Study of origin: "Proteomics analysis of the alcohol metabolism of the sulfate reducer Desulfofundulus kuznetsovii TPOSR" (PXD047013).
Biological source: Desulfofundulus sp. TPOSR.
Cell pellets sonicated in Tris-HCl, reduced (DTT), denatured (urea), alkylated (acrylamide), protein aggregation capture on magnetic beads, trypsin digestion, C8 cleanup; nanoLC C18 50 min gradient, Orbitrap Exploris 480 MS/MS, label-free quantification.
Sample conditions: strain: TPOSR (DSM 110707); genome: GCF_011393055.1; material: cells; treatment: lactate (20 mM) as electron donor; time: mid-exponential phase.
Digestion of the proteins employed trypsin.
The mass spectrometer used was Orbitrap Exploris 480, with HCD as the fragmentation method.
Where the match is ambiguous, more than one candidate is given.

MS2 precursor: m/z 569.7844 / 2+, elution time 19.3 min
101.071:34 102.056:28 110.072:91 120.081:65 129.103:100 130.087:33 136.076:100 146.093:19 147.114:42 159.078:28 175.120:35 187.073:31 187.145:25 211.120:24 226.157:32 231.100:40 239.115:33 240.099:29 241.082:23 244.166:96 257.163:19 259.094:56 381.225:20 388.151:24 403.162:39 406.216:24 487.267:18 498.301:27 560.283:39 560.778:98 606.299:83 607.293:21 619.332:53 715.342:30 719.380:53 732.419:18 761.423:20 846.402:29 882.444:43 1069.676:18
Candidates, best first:
1) QQYLAEMQK (prob. 99%)
Elemental formula: C49H79N13O16S
Calculated monoisotopic mass: 1137.5488 Da
Bonds covered: 5 of 8
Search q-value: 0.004
Precursor neutral mass: 1137.554 Da
Order not shown by the fragments: A5-E6, M7-Q8
Fragment matches: 101.071 -> a1, 102.056 -> imm(E), 129.103 -> y1-18, 130.087 -> y1-17, 136.076 -> imm(Y), 147.114 -> y1, 239.115 -> b2-18, 240.099 -> b2-17, 257.163 -> y2-18, 403.162 -> b3-17, 406.216 -> y3, 560.778 -> p-18^2, 606.299 -> y5, 715.342 -> b6-18, 719.380 -> y6, 882.444 -> y7